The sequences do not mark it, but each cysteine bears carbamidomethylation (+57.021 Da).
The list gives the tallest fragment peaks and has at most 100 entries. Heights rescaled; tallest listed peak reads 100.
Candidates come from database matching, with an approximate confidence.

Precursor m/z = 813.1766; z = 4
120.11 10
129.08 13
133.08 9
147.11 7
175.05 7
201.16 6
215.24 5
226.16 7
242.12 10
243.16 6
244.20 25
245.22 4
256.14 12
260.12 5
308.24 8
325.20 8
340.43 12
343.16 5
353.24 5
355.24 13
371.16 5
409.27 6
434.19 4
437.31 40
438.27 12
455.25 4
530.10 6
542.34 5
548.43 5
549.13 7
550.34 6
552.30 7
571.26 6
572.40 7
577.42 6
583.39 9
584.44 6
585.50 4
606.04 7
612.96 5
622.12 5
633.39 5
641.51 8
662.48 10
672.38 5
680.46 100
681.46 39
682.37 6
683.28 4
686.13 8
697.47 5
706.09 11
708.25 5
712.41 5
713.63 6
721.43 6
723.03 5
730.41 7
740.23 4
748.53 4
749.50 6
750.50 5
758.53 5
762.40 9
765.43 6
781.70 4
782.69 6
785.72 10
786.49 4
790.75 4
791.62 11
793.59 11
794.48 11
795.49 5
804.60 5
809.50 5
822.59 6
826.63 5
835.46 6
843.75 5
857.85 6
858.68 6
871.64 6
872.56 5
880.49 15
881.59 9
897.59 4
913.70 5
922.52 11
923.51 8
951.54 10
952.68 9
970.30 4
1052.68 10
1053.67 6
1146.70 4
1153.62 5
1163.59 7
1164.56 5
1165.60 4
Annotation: 244.20 (y2) | 583.39 (y5) | 680.46 (y6) | 793.59 (y7) | 880.49 (y8) | 951.54 (y9) | 1052.68 (y10) | 175.05 (b2) | 434.19 (b4) | 765.43 (b7) | 1163.59 (b11) | 922.52 (b19++) | 129.08 (y1-H2O) | 226.16 (y2-H2O) | 355.24 (y3-H2O) | 662.48 (y6-H2O) | 256.14 (b3-H2O) | 681.46 (y6 isotope) | 881.59 (y8 isotope) | 1053.67 (y10 isotope) | 1164.56 (b11 isotope)
Best candidate: SSVCPPHPLTSPPSAAGAELGALTASIPPLEPK (99%)
Formula: C144H233N37O46S; Bonds covered: 12 of 32; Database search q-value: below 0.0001; Taxon: Mus musculus

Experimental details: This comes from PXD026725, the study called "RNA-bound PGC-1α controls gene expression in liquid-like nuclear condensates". Organism(s): Mus musculus. Protease: trypsin. Fragment tolerance: 0.5 m/z.